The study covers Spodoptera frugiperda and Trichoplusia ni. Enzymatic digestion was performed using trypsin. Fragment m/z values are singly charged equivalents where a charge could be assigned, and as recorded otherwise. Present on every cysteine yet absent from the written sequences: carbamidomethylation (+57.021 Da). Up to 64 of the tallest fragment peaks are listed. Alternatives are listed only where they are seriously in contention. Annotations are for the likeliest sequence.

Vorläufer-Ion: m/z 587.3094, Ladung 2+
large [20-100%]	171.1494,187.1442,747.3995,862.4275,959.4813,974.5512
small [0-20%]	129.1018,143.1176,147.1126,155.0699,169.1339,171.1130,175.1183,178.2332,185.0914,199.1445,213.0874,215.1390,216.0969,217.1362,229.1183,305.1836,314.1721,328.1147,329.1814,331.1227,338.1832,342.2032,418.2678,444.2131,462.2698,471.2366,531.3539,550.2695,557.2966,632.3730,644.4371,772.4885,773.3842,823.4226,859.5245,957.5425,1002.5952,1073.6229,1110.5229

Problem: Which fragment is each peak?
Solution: 143.1176 [int. GL-CO]; 171.1130 [int. GL]; 175.1183 [y1]; 185.0914 [int. PD-CO]; 187.1442 [a2]; 213.0874 [int. PD]; 215.1390 [b2]; 328.1147 [int. PDN(+0.98)]; 462.2698 [y4]; 471.2366 [y9-H2O^2]; 632.3730 [y6]; 747.3995 [y7]; 862.4275 [y8]; 959.4813 [y9]

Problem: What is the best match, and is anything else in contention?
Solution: TLPDN(+0.98)GLSSLR (near certain)

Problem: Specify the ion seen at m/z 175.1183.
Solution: Assignment for m/z 175.1183: y1, i.e. the last residue (R), charge 1+.

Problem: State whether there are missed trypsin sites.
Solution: Missed cleavages: none.